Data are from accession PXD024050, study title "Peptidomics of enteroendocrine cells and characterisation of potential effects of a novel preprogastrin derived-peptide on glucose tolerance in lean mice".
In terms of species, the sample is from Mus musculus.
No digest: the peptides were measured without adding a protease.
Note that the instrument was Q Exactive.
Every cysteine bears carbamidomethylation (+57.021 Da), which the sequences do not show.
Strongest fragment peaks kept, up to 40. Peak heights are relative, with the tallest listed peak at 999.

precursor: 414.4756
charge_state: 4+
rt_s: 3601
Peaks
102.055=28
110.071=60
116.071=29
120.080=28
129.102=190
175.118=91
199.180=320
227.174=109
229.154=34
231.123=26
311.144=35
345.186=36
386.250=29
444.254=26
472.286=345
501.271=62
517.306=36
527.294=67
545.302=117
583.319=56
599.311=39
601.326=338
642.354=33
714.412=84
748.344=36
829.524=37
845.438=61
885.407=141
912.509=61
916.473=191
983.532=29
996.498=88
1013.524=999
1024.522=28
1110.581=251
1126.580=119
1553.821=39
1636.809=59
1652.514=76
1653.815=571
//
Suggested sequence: TSRVTPPASRAPQMR
Match probability: 99%
Modifications: none
Chemical formula: C68H119N25O21S
Mass error: -0.0 ppm
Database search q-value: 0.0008
Species: Mus musculus
Observed mass: 1653.873 Da
Order not shown by the fragments: S2-R3, S9-R10, A11-M14
Peak identities:
1013.524 → y9
1110.581 → y10
916.473 → y8
545.302 → b5
175.118 → y1
996.498 → y9-NH3
527.294 → b10^2
845.438 → y7
1553.821 → y14
517.306 → a5
345.186 → b3
642.354 → b6
444.254 → b4